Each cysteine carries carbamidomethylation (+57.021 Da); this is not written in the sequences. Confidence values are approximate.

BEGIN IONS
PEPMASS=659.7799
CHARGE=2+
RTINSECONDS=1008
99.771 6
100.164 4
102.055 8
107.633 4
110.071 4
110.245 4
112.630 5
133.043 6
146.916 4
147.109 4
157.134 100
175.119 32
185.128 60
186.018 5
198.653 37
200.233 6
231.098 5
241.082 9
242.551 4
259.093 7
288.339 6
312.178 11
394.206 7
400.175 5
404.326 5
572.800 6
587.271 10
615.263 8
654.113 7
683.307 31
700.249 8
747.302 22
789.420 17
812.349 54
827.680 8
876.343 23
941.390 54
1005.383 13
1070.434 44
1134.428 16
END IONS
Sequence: ALEEECQM[Oxidation]HR
Chance of being right: 99%
Alternative assignments: n/a
PTMs: oxidation on M8
Calculated mass: 1317.5442 Da
Precursor mass error: +0.8 ppm
Intensity explained: 76%
Bond coverage: 7 of 9
Source protein: Spectrin beta chain (A0A3Q0KNV9)
Residues: 686-695
Species: Schistosoma mansoni
Observed mass: 1317.545 Da
Residues the ladder does not order: A1-L2, Q7-M8
Explained peaks: 175.119 (y1); 312.178 (y2); 587.271 (y4); 747.302 (y5); 876.343 (y6); 1005.383 (y7); 1134.428 (y8); 185.128 (b2); 683.307 (y5-CH4SO); 812.349 (y6-CH4SO); 941.390 (y7-CH4SO); 1070.434 (y8-CH4SO); 157.134 (a2); 231.098 (int. EE-CO); 241.082 (int. EE-H2O); 259.093 (int. EE); 102.055 (imm E); 110.071 (imm H); 133.043 (imm C(cam))

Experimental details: Sample origin: Schistosoma mansoni. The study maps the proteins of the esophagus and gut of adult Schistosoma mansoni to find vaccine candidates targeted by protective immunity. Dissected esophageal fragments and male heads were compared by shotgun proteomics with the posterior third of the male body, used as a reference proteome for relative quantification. Peptides were generated by digestion with trypsin.